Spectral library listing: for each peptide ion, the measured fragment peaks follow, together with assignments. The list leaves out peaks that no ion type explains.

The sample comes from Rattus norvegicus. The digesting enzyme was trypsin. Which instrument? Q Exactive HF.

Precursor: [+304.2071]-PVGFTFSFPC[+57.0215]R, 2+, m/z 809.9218
120.0807 / 9.4 "Imm-F", 175.1188 / 7.9 "y1", 305.2143 / 10.3 "intact tag", 318.1229 / 2.8 "y2-NH3", 415.1756 / 16.1 "y3-NH3", 432.2021 / 9.1 "y3", 473.3404 / 5.5 "a2", 501.3354 / 7.1 "b2", 558.3566 / 4.0 "b3", 562.2438 / 2.7 "y4-NH3"
579.2705 / 4.0 "y4", 666.3026 / 4.0 "y5", 677.4318 / 2.9 "a4", 705.4255 / 6.1 "b4", 788.4637 / 2.0 "b5-H2O", 806.4728 / 5.8 "b5", 813.3704 / 5.2 "y6", 914.4184 / 6.8 "y7", 935.5329 / 1.6 "b6-H2O", 953.5415 / 3.6 "b6"
1022.5628 / 5.1 "b7-H2O", 1040.5735 / 7.6 "b7", 1061.4875 / 4.9 "y8", 1118.5085 / 18.8 "y9", 1159.6461 / 2.2 "a8", 1169.6322 / 4.0 "b8-H2O", 1187.6412 / 3.1 "b8", 1217.5769 / 6.9 "y10", 1618.8361 / 100.0 "precursor"
Match confidence: very strong, 99%